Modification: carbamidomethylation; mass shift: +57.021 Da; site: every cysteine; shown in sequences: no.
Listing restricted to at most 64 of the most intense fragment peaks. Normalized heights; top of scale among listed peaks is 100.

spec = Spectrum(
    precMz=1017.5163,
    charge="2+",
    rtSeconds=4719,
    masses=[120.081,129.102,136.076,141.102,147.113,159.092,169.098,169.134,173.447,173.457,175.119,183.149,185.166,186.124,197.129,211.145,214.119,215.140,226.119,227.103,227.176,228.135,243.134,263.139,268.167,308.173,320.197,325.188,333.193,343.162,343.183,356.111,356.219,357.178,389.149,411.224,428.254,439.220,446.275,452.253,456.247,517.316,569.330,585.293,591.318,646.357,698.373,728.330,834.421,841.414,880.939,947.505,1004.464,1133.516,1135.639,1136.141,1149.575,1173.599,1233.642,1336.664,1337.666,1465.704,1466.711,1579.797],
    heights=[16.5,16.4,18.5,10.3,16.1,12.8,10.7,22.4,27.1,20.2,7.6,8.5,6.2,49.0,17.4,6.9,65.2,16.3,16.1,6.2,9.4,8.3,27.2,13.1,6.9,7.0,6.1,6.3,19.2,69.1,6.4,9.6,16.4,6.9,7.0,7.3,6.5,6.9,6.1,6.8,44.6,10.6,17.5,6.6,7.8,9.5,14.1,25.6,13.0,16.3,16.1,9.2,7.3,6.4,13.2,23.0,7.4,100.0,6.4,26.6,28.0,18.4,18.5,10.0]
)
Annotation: 147.11 -> y1 +K | 333.19 -> y2 +W | 446.28 -> y3 +I | 517.32 -> y4 +A | 646.36 -> y5 +E | 834.42 -> y7 +GM | 947.51 -> y8 +L | 1173.60 -> y10 +PE | 1336.66 -> y11 +Y | 1465.70 -> y12 +E | 214.12 -> b2 +NV | 343.16 -> b3 +E | 456.25 -> b4 +L | 569.33 -> b5 +L | 698.37 -> b6 +E | 129.10 -> y1-H2O | 439.22 -> b4-NH3 | 186.12 -> a2 | 428.25 -> a4 | 215.14 -> int EL-CO | 227.10 -> int PE | 227.18 -> int LL | 243.13 -> int EL | 356.22 -> int ELL | 389.15 -> int GMEA | 136.08 -> imm. Y | 159.09 -> imm. W | 1337.67 -> y11 iso1 | 1466.71 -> y12 iso1
Top hit: NVELLEYPELGMEAIWK
Chance of being right: 0.99
Other contenders: nothing close
Modifications: none
Formula: C94H144N20O28S
Monoisotopic mass: 2033.0180 Da
Precursor error: +0.0 ppm
Explained intensity: 63%
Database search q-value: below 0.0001
Neutral mass: 2033.018 Da
Residues whose order the peaks leave open: N1-V2, P8-E9, G11-M12

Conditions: The sample: organism: mouse cecal microbiota; treatment: 100% U-13C glucose labelling; medium: deoxygenated M9 medium with 0.3 g/L sodium thioglycolate; setting: anaerobic incubation. The proteins underwent trypsin digestion. Instrument used: Orbitrap Fusion Lumos. Fragmentation used: HCD.